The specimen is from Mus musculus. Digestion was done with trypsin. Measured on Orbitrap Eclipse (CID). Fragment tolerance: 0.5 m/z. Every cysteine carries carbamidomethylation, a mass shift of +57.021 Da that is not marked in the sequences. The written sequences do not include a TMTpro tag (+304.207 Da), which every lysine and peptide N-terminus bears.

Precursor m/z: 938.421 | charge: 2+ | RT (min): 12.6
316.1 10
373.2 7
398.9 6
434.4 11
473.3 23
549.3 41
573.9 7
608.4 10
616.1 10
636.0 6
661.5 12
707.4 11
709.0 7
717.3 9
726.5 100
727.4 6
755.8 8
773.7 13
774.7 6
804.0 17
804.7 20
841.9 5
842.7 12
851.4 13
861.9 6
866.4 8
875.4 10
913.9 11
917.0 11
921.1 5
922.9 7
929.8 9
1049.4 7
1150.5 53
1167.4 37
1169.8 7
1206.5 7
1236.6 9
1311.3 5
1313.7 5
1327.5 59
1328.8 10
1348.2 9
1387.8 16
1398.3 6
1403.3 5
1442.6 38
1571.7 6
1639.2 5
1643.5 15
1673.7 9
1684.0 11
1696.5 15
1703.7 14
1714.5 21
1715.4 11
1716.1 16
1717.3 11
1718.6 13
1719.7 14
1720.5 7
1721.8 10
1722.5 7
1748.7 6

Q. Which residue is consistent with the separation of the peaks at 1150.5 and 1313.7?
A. Observed difference: 163.2. Matching residue: tyrosine (Y). Residue mass: 163.1.

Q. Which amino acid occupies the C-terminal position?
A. Arginine, R.

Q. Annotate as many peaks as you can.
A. 726.5 [y6], 1167.4 [y10], 1327.5 [y11 +C], 1442.6 [y12 +D], 549.3 [b2 +ED], 1150.5 [b7], 1313.7 [b8 +Y], 1049.4 [y9-NH3], 434.4 [y4 or b1], 727.4 [y6 M+1]

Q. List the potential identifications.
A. EDCTQPDYEATSR, confident

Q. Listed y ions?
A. y6, y10, y11 and y12.